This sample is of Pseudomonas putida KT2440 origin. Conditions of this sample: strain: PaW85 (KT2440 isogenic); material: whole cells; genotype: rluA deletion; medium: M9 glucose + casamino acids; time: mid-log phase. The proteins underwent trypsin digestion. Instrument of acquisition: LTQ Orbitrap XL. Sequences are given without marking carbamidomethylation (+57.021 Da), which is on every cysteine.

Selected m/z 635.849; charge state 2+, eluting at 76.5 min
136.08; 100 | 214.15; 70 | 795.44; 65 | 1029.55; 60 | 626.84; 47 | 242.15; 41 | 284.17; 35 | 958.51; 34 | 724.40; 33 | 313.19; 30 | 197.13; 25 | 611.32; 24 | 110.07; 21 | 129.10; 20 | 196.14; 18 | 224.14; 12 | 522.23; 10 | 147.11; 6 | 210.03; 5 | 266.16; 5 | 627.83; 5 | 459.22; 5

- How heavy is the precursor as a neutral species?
  1269.683 Da, where the mass equals 2 times (m/z − 1.00728).

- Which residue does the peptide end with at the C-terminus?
  K, that is, lysine.

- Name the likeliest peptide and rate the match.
  QLAYAINNVHK
Assignment confidence: confident

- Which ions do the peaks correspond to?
  imm(H) 110.07, y1-H2O 129.10, imm(Y) 136.08, y1 147.11, a2 214.15, b2-H2O 224.14, b2 242.15, y2-H2O 266.16, y2 284.17, b3 313.19, b4-NH3 459.22, y5 611.32, parent-H2O++ 626.84, y6 724.40, y7 795.44, y8 958.51, y9 1029.55

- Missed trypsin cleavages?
  No, none.

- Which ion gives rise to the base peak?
  The ion imm(Y) accounts for m/z 136.08: the immonium ion of tyrosine.

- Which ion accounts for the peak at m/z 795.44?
  m/z 795.44 = y7; the last 7 residues (AINNVHK), charge 1+.